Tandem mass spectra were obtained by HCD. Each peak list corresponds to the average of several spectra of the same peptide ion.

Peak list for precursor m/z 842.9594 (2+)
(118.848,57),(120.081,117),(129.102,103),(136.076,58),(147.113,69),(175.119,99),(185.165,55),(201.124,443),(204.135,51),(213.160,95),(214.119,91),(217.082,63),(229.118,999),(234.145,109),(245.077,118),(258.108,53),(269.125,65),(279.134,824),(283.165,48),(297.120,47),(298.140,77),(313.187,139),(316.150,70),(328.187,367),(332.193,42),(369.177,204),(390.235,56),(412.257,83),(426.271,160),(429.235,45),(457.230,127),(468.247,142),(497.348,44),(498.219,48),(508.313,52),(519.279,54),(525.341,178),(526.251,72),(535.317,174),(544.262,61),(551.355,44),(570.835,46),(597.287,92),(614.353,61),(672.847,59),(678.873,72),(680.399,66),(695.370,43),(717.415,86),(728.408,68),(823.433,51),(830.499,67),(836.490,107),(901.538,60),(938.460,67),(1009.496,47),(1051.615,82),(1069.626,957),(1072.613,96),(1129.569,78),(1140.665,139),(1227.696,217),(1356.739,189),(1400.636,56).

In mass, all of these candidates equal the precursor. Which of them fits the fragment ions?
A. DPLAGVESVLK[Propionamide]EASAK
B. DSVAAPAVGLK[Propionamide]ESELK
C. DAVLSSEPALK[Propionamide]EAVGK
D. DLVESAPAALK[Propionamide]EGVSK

D, which is DLVESAPAALK[Propionamide]EGVSK.

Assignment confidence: almost certain
Fragment matches: 147.113 y1 | 234.145 y2 | 390.235 y4 | 519.279 y5 | 229.118 b2 | 328.187 b3 | 457.230 b4 | 544.262 b5 | 129.102 y1-H2O | 526.251 b5-H2O | 597.287 b6-H2O | 201.124 a2 | 429.235 a4 | 298.140 internal VES-H2O | 316.150 internal VES